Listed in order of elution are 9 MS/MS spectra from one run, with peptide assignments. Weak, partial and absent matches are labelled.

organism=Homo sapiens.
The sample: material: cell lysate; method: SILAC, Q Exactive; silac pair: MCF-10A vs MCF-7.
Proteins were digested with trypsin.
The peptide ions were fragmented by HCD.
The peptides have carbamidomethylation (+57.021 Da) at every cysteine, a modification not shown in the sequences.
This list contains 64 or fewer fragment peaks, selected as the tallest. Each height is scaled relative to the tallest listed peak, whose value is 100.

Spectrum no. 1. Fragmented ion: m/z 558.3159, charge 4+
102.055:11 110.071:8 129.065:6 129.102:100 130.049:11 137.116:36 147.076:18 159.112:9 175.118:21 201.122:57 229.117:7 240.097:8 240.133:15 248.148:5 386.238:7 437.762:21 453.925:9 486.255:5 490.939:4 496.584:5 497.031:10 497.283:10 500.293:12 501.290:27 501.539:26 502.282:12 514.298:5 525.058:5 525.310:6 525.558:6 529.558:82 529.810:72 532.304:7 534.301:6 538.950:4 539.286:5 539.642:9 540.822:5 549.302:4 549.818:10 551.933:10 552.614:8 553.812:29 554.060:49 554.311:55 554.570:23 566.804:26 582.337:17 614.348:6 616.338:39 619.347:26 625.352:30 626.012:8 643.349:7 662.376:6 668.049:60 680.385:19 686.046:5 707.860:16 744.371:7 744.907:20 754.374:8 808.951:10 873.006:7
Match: DLKEKKEKVEEKASRKER
Confidence in the match: high
Matched peaks: [(529.558, "y17⁴⁺"), (529.810, "y17⁴⁺ iso1"), (668.049, "y16³⁺"), (201.122, "a2"), (554.311, "parent-NH3⁴⁺ iso1"), (554.060, "parent-NH3⁴⁺"), (616.338, "y10²⁺"), (625.352, "y15³⁺"), (553.812, "parent-H2O⁴⁺"), (501.290, "y16⁴⁺"), (566.804, "y9²⁺"), (501.539, "y16⁴⁺ iso1"), (175.118, "y1"), (437.762, "y7²⁺"), (744.907, "y12²⁺"), (680.385, "y11²⁺"), (582.337, "y14³⁺"), (502.282, "y8²⁺"), (500.293, "b8²⁺"), (102.055, "immonium E"), (808.951, "y13²⁺"), (453.925, "y11³⁺"), (539.642, "y13³⁺"), (229.117, "b2"), (386.238, "internal-KEK"), (873.006, "y14²⁺"), (614.348, "b5"), (486.255, "b4"), (540.822, "b9-H2O²⁺"), (686.046, "b17³⁺")]

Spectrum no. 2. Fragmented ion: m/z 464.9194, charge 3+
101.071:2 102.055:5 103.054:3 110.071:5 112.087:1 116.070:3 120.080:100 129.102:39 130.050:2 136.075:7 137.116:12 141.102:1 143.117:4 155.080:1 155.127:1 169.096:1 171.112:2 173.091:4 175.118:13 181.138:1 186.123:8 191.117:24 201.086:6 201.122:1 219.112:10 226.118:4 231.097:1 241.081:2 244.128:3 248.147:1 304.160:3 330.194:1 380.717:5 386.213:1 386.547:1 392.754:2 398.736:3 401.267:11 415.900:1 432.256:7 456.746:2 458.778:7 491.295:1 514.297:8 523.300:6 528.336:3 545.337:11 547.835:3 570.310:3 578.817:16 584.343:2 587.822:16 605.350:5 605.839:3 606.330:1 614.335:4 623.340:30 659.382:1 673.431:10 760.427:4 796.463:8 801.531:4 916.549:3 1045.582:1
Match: FAEEDKKLKER
Confidence in the match: high
Matched peaks: [(120.080, "immonium F"), (623.340, "y10²⁺"), (191.117, "a2"), (587.822, "y9²⁺"), (578.817, "y9-H2O²⁺"), (175.118, "y1"), (545.337, "y4"), (401.267, "y6²⁺"), (673.431, "y5"), (219.112, "b2"), (514.297, "y8-H2O²⁺"), (432.256, "y3"), (458.778, "y7²⁺"), (523.300, "y8²⁺"), (201.086, "internal-AE"), (102.055, "immonium E"), (614.335, "y10-H2O²⁺"), (173.091, "internal-AE-CO"), (801.531, "y6"), (244.128, "internal-DK"), (916.549, "y7"), (304.160, "y2"), (392.754, "y6-NH3²⁺"), (112.087, "immonium R-NH3")]

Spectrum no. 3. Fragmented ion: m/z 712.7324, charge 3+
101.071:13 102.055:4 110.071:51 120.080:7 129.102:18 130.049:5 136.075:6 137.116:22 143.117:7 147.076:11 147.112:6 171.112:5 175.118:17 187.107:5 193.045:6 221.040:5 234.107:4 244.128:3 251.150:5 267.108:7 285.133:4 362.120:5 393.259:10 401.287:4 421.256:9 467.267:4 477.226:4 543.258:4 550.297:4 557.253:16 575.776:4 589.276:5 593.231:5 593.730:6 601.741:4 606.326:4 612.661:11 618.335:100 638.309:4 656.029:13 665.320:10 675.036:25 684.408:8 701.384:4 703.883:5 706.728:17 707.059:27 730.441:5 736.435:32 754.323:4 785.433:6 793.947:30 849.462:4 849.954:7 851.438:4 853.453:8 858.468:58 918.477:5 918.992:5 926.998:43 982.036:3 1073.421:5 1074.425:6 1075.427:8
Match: LGIHEDSQNRKKLSELLR
Confidence in the match: high
Matched peaks: [(618.335, "y15³⁺"), (858.468, "y14²⁺"), (110.071, "immonium H"), (926.998, "y15²⁺"), (736.435, "y12²⁺"), (793.947, "y13²⁺"), (707.059, "parent-NH3³⁺"), (675.036, "y17³⁺"), (706.728, "parent-H2O³⁺"), (175.118, "y1"), (101.071, "immonium Q"), (656.029, "y16³⁺"), (665.320, "b6"), (393.259, "a4"), (421.256, "b4"), (684.408, "y11-NH3²⁺"), (849.954, "y14-NH3²⁺"), (267.108, "internal-HE"), (143.117, "a2"), (785.433, "y13-NH3²⁺"), (730.441, "y6"), (171.112, "b2"), (918.477, "y15-NH3²⁺"), (703.883, "b12²⁺"), (251.150, "internal-IH"), (849.462, "y14-H2O²⁺"), (550.297, "b5"), (575.776, "b10²⁺"), (401.287, "y3"), (102.055, "immonium E")]

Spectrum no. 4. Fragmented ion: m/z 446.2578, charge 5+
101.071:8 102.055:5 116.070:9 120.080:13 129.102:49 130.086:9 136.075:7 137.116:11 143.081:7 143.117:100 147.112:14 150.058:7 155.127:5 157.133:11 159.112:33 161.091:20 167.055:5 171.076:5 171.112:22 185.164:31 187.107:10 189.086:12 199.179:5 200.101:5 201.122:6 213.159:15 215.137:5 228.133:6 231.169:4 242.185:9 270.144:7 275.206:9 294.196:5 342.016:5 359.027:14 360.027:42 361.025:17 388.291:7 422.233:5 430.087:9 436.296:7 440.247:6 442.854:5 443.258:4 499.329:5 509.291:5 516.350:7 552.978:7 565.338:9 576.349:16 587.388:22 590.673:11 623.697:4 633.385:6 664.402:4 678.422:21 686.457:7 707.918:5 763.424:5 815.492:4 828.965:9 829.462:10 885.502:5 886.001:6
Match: GLTSVINQKLKDDEVAQLKK
Confidence in the match: high
Matched peaks: [(143.117, "a2"), (129.102, "y1-H2O"), (587.388, "y5"), (171.112, "b2"), (147.112, "y1"), (590.673, "y15³⁺"), (829.462, "y14²⁺ iso1"), (130.086, "y1-NH3"), (275.206, "y2"), (828.965, "y14²⁺"), (101.071, "immonium Q"), (552.978, "y14³⁺"), (388.291, "y3"), (516.350, "y4"), (686.457, "y6"), (440.247, "b5-H2O"), (886.001, "y15²⁺ iso1"), (707.918, "y12²⁺"), (294.196, "y5²⁺"), (442.854, "parent-NH3⁵⁺"), (102.055, "immonium E"), (499.329, "y4-NH3"), (763.424, "y13-NH3²⁺"), (885.502, "y15²⁺"), (623.697, "y16³⁺"), (815.492, "y7")]

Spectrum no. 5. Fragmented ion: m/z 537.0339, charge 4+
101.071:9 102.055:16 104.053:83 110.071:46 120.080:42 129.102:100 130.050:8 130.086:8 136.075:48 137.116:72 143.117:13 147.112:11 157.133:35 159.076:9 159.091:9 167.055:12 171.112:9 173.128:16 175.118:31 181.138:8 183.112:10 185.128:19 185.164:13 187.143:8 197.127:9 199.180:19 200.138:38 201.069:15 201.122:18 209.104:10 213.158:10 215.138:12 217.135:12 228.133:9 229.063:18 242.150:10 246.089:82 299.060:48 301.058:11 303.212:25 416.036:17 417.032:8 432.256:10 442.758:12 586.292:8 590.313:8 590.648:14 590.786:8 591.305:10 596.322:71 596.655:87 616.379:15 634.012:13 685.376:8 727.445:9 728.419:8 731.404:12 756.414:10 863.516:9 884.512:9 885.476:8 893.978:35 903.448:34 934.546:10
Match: MNIPFRIGNAKGDDALEKR
Confidence in the match: fairly high
Matched peaks: [(596.655, "y16³⁺ iso1"), (104.053, "immonium M"), (246.089, "b2"), (596.322, "y16³⁺"), (120.080, "immonium F"), (893.978, "y16²⁺"), (903.448, "y8"), (175.118, "y1"), (303.212, "y2"), (229.063, "b2-NH3"), (102.055, "immonium E"), (616.379, "y5"), (634.012, "y17³⁺"), (731.404, "y6"), (432.256, "y3"), (685.376, "internal-PFRIGN")]

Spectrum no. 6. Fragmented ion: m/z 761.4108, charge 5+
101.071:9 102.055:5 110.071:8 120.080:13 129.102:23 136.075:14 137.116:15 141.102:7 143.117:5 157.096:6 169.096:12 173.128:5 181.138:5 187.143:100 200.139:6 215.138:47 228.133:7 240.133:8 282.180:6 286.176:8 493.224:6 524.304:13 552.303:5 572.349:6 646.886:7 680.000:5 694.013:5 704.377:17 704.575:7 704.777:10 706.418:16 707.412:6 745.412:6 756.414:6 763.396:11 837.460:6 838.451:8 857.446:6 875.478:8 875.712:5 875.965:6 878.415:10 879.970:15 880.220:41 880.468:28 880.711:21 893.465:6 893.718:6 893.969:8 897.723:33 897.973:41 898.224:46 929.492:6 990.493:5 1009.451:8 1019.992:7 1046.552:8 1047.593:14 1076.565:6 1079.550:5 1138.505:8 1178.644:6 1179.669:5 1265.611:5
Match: TIAPALVSKKLNVTEQEKIDKLMIEMDGTENKSK via the M+1 peak
Confidence in the match: low
Matched peaks: [(187.143, "a2"), (215.138, "b2"), (129.102, "y1-H2O"), (763.396, "y7"), (878.415, "y8"), (101.071, "immonium Q"), (1138.505, "y10"), (286.176, "b3"), (240.133, "internal-APA"), (1009.451, "y9"), (282.180, "internal-IAP"), (102.055, "immonium E"), (990.493, "y17²⁺")]

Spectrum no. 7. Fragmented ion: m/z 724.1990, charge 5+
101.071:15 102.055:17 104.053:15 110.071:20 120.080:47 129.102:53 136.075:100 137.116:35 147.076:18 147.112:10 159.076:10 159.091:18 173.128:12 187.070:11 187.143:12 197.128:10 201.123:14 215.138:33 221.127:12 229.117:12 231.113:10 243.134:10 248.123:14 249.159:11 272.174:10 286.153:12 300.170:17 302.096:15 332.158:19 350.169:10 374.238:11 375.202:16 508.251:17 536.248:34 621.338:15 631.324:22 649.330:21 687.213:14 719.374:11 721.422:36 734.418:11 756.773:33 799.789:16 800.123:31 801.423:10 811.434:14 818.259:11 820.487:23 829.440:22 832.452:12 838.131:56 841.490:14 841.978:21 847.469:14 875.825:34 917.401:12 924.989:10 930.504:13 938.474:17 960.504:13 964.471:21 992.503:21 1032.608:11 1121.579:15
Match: KLGGSLADSYLDEGFLLDKKIGVNQPKRIENAK
Confidence in the match: low
Matched peaks: [(136.075, "immonium Y"), (838.131, "y22³⁺"), (129.102, "y1-H2O"), (120.080, "immonium F"), (875.825, "y23³⁺"), (756.773, "y20³⁺"), (800.123, "y21³⁺ iso1"), (829.440, "b9"), (992.503, "b10"), (102.055, "immonium E"), (799.789, "y21³⁺"), (302.096, "internal-DEG"), (101.071, "immonium Q"), (811.434, "b9-H2O"), (841.490, "y7-NH3"), (201.123, "y2-NH3"), (1032.608, "y18²⁺"), (147.112, "y1")]

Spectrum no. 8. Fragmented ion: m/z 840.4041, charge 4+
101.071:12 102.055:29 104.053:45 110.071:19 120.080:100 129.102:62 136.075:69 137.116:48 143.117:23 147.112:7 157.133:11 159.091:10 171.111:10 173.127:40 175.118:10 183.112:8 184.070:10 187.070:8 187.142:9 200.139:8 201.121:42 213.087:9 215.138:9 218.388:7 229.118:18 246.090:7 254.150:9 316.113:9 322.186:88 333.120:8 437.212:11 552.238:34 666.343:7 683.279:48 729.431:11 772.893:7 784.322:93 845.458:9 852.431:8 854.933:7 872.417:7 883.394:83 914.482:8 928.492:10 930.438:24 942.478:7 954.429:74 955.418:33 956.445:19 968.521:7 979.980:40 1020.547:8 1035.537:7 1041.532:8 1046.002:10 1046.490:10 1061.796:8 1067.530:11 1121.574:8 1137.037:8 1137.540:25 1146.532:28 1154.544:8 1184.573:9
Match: KKMDLIDLEDETIDAEVMNSLAVTMDDFR via the M+1 peak
Confidence in the match: medium
Not ruled out: KKMDLIDLEDETIDAEVMN[Deamidated]SLAVTMDDFR, very low
Deamidation and a 13C precursor both add about 1 Da.
Matched peaks (first sequence): [(120.080, "immonium F"), (784.322, "y6"), (322.186, "y2"), (883.394, "y7"), (954.429, "y8"), (129.102, "b2²⁺"), (683.279, "y5"), (104.053, "immonium M"), (201.121, "internal-SL"), (173.127, "internal-SL-CO"), (979.980, "b17²⁺"), (552.238, "y4"), (102.055, "immonium E"), (1137.540, "b20-H2O²⁺ iso1"), (930.438, "b16²⁺"), (143.117, "internal-AV-CO"), (229.118, "internal-DL"), (437.212, "y3"), (729.431, "b6"), (171.111, "internal-AV"), (175.118, "y1"), (1184.573, "b10-NH3"), (187.142, "internal-TI-CO"), (316.113, "internal-DAE"), (215.138, "internal-TI"), (333.120, "internal-MNS"), (1154.544, "y10"), (187.070, "internal-DA"), (183.112, "internal-SL-H2O"), (1137.037, "b20-H2O²⁺"), (246.090, "internal-MN"), (772.893, "b13²⁺")]

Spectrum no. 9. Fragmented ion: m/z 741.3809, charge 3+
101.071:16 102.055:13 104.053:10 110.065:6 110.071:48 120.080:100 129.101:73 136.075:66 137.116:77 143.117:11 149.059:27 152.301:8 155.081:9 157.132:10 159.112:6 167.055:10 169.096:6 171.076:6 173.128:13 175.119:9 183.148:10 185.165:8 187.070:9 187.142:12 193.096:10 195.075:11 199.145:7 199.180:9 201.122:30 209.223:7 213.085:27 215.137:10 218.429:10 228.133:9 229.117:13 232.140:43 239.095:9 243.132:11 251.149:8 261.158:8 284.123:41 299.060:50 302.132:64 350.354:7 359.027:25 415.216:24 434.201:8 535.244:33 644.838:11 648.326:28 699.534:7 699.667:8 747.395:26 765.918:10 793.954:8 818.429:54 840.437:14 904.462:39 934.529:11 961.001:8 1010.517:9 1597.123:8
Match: [Acetyl]-TSALENYINRTVAVITSDGR
Confidence in the match: fairly high
Matched peaks: [(136.075, "immonium Y"), (302.132, "b3"), (818.429, "y8"), (232.140, "y2"), (284.123, "b3-H2O"), (904.462, "y16²⁺"), (535.244, "y5"), (648.326, "y6"), (213.085, "b2-H2O"), (747.395, "y7"), (415.216, "b4"), (102.055, "immonium E"), (175.119, "y1"), (434.201, "y4"), (961.001, "y17²⁺")]